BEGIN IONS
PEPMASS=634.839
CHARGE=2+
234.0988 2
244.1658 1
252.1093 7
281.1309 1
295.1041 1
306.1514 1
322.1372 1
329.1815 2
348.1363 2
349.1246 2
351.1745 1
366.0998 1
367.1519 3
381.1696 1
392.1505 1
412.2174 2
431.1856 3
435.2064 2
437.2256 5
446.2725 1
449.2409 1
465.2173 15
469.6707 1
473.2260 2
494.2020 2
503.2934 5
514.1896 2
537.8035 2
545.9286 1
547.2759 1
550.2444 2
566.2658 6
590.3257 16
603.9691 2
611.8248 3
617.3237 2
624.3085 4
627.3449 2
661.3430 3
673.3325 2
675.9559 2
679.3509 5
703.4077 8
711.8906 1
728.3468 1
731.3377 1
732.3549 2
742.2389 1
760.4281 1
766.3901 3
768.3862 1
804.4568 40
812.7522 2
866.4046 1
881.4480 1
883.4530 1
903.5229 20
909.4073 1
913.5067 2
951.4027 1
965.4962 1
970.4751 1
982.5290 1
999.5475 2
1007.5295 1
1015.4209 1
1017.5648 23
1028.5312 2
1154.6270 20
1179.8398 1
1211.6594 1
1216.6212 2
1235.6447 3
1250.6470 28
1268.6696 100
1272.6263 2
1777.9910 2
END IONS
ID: GGHNVTISLQSR, 0.99
PTMs: none
Elemental formula: C52H89N19O18
Calculated mass: 1267.6633 Da
Matched intensity: 72%
Backbone bonds with an ion: 9 of 11
Species: Mus musculus
Termini: one end was not made by the enzyme
Order not shown by the fragments: L9-Q10, S11-R12
Ion assignments:
| m/z | ion |
|---|---|
| 234.0988 | b3-H2O |
| 252.1093 | b3 |
| 329.1815 | int(SLQ) |
| 348.1363 | b4-H2O |
| 349.1246 | b4-NH3 |
| 351.1745 | int(HNV) |
| 437.2256 | a5 |
| 465.2173 | b5 |
| 503.2934 | y4 |
| 566.2658 | b6 |
| 590.3257 | y5 |
| 661.3430 | b7-H2O |
| 679.3509 | b7 |
| 703.4077 | y6 |
| 766.3901 | b8 |
| 804.4568 | y7 |
| 903.5229 | y8 |
| 999.5475 | y9-H2O |
| 1007.5295 | b10 |
| 1017.5648 | y9 |
| 1154.6270 | y10 |
| 1211.6594 | y11 |
| 1268.6696 | precursor |

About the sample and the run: Material from Mus musculus was analysed. Sample details: treatment: proximity-dependent biotinylation of Lima1 interactors; extract: anti-biotin antibody enrichment of biotinylated peptides. Protease used: trypsin. Acquisition was done on timsTOF Pro. The software merged each recognised isotope cluster into one peak at charge 1.